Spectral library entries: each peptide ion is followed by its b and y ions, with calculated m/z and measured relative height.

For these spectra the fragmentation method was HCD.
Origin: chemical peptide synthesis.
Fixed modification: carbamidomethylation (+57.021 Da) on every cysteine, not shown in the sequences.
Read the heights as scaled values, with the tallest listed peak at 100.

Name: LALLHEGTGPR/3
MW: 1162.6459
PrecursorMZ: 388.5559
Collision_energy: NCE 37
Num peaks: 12
175.119 8 y1
185.128 28 b2
272.172 5 y2
298.213 1 b3
329.193 9 y3
377.186 58 y7^2
430.241 7 y4
433.728 5 y8^2
487.262 78 y5
616.305 100 y6
753.364 49 y7
866.448 14 y8

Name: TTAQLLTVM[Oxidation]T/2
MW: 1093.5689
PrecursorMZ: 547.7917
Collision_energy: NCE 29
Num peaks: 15
120.066 48 y1
203.103 50 b2
267.101 100 y2
274.140 4 b3
366.169 16 y3
402.198 22 b4
467.217 19 y4
515.282 21 b5
580.301 9 y5
628.366 13 b6
693.385 10 y6
729.414 9 b7
828.483 10 b8
892.481 2 y8
975.518 11 b9

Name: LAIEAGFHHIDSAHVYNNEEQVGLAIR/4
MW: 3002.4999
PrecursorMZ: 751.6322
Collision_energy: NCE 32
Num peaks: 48
175.119 13 y1
185.128 43 b2
288.203 6 y2
298.213 6 b3
314.711 3 y6^2
359.240 16 y3
378.740 1 y7^2
427.255 4 b4
472.324 10 y4
498.292 1 b5
529.346 100 y5
545.296 1 b10^2
628.414 47 y6
663.990 1 b18^3
707.005 4 b19^3
750.019 3 b20^3
750.373 12 b14^2
756.473 36 y7
799.907 7 b15^2
821.421 4 y14^2
836.079 2 y22^3
839.441 3 b8
859.758 6 y23^3
881.439 4 b16^2
882.430 3 b24^3
885.515 22 y8
900.455 2 y16^2
902.772 4 y24^3
938.460 5 b17^2
940.467 10 y25^3
957.969 2 y17^2
964.146 7 y26^3
995.482 8 b18^2
1014.558 8 y9
1060.003 11 b19^2
1083.040 6 y19^2
1089.584 2 b10
1124.525 12 b20^2
1128.601 7 y10
1151.570 3 y20^2
1188.554 6 b21^2
1204.611 2 b11
1242.644 10 y11
1362.680 2 b13
1405.707 16 y12
1499.739 2 b14
1504.775 3 y13
1598.807 1 b15

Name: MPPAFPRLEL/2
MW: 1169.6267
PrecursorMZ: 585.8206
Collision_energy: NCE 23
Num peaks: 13
132.102 1 y1
229.101 27 b2
326.153 4 b3
374.229 2 y3
397.190 4 b4
471.774 36 y8^2
520.300 84 y9^2
544.259 5 b5
627.382 10 y5
774.451 7 y6
845.488 6 y7
942.541 100 y8
1039.594 8 y9

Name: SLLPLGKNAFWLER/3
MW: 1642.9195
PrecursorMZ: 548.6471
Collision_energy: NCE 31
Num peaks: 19
175.119 6 y1
201.123 54 b2
302.166 1 y4^2
304.162 4 y2
314.207 9 b3
417.246 10 y3
532.288 3 y8^2
560.799 15 y9^2
603.325 20 y4
617.341 15 y10^2
665.867 100 y11^2
722.409 16 y12^2
750.393 9 y5
821.430 7 y6
894.541 1 b9
935.473 14 y7
1063.568 2 y8
1120.590 11 y9
1233.674 2 y10

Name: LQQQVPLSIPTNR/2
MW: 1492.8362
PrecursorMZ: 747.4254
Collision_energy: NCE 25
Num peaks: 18
175.119 1 y1
242.150 11 b2
370.208 6 b3
449.261 2 y8^2
487.262 36 y4
498.267 9 b4
597.336 27 b5
600.346 3 y5
626.854 6 y11^2
687.378 5 y6
800.462 1 y7
807.472 2 b7
894.504 1 b8
897.515 100 y8
996.584 12 y9
1007.588 6 b9
1124.642 7 y10
1252.701 10 y11

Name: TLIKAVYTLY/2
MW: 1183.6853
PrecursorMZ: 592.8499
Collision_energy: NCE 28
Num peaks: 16
182.081 100 y1
215.139 40 b2
295.165 48 y2
328.223 5 b3
395.247 2 b7^2
396.213 3 y3
445.771 11 b8^2
456.318 3 b4
527.355 8 b5
559.276 3 y4
626.424 25 b6
789.487 38 b7
857.477 9 y7
890.535 92 b8
970.561 25 y8
1003.619 35 b9

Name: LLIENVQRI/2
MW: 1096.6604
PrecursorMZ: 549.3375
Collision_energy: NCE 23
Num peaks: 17
132.102 5 y1
227.175 71 b2
288.203 11 y2
340.259 15 b3
416.262 21 y3
436.253 36 y7^2
469.302 8 b4
483.790 18 b8^2
492.795 8 y8^2
515.330 8 y4
583.345 2 b5
629.373 27 y5
682.413 5 b6
758.416 62 y6
810.472 2 b7
871.500 100 y7
984.584 9 y8

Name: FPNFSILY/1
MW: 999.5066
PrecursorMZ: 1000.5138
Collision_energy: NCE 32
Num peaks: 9
245.128 23 b2
295.165 5 y2
359.171 100 b3
506.240 30 b4
593.272 30 b5
642.350 1 y5
706.356 21 b6
819.440 7 b7
853.445 3 y7

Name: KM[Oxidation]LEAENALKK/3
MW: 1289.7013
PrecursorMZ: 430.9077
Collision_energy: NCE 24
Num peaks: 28
147.113 34 y1
230.168 12 y4^2
259.636 7 b4^2
275.208 18 y2
276.138 7 b2
287.190 57 y5^2
351.711 12 y6^2
359.676 18 b6^2
387.229 25 y7^2
388.292 64 y3
389.222 18 b3
416.697 16 b7^2
451.751 7 y8^2
452.216 12 b8^2
459.329 59 y4
508.293 21 y9^2
518.264 59 b4
572.805 9 b10^2
573.372 91 y5
581.810 98 y10^2
589.301 100 b5
702.414 21 y6
718.344 55 b6
773.452 11 y7
832.387 20 b7
902.494 4 y8
903.424 5 b8
1016.508 7 b9

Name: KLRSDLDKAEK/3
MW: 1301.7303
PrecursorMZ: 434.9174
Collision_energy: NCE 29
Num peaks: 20
147.113 22 y1
238.147 5 y4^2
276.155 5 y2
295.661 2 y5^2
300.677 12 b5^2
347.193 16 y3
352.203 16 y6^2
357.219 3 b6^2
414.732 9 b7^2
475.287 14 y4
478.780 7 b8^2
514.298 11 b9^2
531.283 12 y9^2
578.820 36 b10^2
587.825 100 y10^2
590.314 16 y5
600.346 14 b5
703.398 8 y6
713.430 3 b6
828.457 15 b7